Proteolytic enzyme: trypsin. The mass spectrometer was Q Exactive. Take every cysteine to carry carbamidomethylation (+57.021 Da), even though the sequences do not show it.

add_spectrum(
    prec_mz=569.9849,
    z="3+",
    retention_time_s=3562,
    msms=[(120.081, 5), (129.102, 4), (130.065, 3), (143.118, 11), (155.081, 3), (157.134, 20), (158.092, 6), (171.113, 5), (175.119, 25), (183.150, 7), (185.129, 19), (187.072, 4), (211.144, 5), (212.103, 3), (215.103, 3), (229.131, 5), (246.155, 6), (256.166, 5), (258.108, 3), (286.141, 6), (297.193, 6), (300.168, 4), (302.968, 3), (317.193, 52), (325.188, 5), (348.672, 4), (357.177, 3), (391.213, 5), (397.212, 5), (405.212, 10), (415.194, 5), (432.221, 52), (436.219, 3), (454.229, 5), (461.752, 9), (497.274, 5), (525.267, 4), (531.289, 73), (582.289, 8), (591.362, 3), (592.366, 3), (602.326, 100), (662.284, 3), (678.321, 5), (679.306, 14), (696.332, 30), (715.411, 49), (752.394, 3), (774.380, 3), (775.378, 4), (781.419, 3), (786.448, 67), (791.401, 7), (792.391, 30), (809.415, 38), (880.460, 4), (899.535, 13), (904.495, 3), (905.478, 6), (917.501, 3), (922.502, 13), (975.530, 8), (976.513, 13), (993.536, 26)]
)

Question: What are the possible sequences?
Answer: {"GPGLEQNLLALAVDAAR": 0.99}

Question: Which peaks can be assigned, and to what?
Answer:
- 175.119: y1
- 246.155: y2
- 317.193: y3
- 432.221: y4
- 531.289: y5
- 602.326: y6
- 715.411: y7
- 786.448: y8
- 899.535: y9
- 155.081: b2
- 212.103: b3
- 325.188: b4
- 454.229: b5
- 582.289: b6
- 696.332: b7
- 809.415: b8
- 922.502: b9
- 993.536: b10
- 158.092: y1-NH3
- 229.131: y2-NH3
- 300.168: y3-NH3
- 415.194: y4-NH3
- 436.219: b5-H2O
- 678.321: b7-H2O
- 679.306: b7-NH3
- 791.401: b8-H2O
- 792.391: b8-NH3
- 904.495: b9-H2O
- 905.478: b9-NH3
- 975.530: b10-H2O
- 976.513: b10-NH3
- 297.193: a4
- 781.419: a8
- 143.118: int(GL-CO)
- 157.134: int(LA-CO)
- 171.113: int(GL)
- 185.129: int(LA)
- 187.072: int(DA)
- 215.103: int(VD)
- 256.166: int(ALA)
- 258.108: int(EQ)
- 286.141: int(AVD)
- 357.177: int(AVDA)
- 397.212: int(PGLE)
- 525.267: int(PGLEQ)

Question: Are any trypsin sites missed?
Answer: No site was missed.

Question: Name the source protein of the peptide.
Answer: methylmalonyl-CoA mutase (mutB, Q0RFZ8), residues 524 to 540.

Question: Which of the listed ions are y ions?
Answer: y1, y2, y3, y4, y5, y6, y7, y8 and y9.

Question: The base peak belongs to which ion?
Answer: Ion y6 is the peak at m/z 602.326: the last 6 residues (AVDAAR), charge 1+.